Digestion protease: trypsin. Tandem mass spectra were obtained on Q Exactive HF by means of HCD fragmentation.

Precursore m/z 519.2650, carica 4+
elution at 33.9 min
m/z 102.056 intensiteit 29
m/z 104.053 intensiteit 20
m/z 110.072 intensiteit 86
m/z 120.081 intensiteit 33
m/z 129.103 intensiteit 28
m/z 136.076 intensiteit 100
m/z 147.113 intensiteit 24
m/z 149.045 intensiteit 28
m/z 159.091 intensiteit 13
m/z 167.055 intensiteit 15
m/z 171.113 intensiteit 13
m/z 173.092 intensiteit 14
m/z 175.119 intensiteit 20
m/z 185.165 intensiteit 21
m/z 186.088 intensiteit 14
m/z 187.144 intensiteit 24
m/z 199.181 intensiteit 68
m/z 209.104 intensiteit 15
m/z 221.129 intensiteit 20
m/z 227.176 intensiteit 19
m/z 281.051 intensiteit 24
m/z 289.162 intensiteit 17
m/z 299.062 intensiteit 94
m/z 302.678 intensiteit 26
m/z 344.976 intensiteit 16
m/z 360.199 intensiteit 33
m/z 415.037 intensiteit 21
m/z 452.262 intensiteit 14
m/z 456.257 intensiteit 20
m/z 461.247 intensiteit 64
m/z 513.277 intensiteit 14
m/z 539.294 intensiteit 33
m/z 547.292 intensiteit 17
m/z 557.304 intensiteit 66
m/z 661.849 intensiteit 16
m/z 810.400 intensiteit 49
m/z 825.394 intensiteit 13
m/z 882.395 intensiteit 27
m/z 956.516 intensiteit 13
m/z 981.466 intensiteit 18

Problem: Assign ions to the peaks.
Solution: 102.056 = a1 | 110.072 = imm. H | 136.076 = imm. Y | 171.113 = int GI | 173.092 = int TA | 175.119 = y1 | 186.088 = int AN | 209.104 = int AH | 289.162 = y2 | 360.199 = y3 | 456.257 = b4 | 461.247 = y4 | 539.294 = b5-H2O | 547.292 = b10++ | 557.304 = b5 | 882.395 = y7 | 956.516 = b9 | 981.466 = y8

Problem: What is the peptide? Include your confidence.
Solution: ERGITINTAHVEYETANR (secure)

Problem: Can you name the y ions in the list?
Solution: y1, y2, y3, y4, y7 and y8.

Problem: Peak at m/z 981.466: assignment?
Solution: That peak, m/z 981.466, is y8: the last 8 residues (VEYETANR), charge 1+.

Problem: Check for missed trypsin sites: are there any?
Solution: The number of missed sites is 1: after R2.

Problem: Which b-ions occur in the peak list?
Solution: b4, b5, b9 and b10.